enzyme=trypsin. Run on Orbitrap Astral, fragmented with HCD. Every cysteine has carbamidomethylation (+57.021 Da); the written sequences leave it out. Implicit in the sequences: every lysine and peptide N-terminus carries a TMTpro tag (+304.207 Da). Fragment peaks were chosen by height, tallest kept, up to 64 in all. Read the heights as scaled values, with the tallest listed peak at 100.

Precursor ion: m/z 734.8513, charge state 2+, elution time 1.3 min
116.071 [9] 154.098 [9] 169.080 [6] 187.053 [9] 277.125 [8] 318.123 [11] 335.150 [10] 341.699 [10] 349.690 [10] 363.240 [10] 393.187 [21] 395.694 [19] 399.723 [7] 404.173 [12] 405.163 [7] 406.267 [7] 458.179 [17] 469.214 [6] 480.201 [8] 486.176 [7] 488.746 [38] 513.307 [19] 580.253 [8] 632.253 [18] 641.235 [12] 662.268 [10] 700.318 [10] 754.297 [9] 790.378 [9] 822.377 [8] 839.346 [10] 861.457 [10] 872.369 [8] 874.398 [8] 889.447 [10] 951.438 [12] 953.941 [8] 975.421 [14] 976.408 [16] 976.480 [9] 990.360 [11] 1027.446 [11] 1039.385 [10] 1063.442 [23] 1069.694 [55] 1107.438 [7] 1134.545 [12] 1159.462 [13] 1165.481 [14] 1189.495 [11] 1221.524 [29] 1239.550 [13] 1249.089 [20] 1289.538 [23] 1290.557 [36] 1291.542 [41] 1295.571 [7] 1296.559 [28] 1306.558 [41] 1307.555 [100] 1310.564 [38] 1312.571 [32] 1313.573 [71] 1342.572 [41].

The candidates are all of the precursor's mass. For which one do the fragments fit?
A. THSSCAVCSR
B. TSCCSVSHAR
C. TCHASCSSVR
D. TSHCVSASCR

D = TSHCVSASCR. Tally of matched b and y ions: 3 for A, 3 for B, 2 for C and 11 for D.

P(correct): 99%
Peak labels: b6^2 (488.746), y9 (1063.442), y8 (976.408), b8 (1134.545), y3-H2O (404.173), y2-NH3 (318.123), y2 (335.150), b5 (889.447), y7 (839.346), a5 (861.457), b6 (976.480), b4 (790.378), y8-NH3^2 (480.201), y5 (580.253), b1 (406.267), y3-NH3 (405.163)